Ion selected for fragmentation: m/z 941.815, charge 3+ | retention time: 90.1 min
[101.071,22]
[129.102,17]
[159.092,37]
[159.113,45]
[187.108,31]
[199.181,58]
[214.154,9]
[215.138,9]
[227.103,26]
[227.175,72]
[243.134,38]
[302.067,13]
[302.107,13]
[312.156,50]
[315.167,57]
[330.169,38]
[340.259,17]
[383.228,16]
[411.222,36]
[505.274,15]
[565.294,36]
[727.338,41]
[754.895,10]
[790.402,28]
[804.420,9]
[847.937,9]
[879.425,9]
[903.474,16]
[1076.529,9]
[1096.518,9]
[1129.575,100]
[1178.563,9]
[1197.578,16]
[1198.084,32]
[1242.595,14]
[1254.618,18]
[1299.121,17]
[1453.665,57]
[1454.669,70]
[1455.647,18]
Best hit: ILLENGQSHLFQQWPELGVDDKEK
Estimated probability: 0.90
Also possible: none close
Mods: none
Monoisotopic mass: 2822.4239 Da
Bond coverage: 6 of 23
Precursor neutral mass: 2822.423 Da
Peak assignments: immonium Q at 101.071 | y1-H2O at 129.102 | immonium W at 159.092 | a2 at 199.181 | b2 at 227.175 | b3 at 340.259 | y10++ at 565.294 | b13++ at 754.895 | y7 at 790.402 | b14++ at 847.937 | y8 at 903.474 | y10 at 1129.575 | y21++ at 1242.595 | y22++ at 1299.121

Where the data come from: Material from Arabidopsis thaliana was analysed. Experimental condition: strain: Columbia-0; genotype: wild type. Protease used: trypsin. The instrument in this experiment was Q Exactive HF; ions were fragmented by HCD.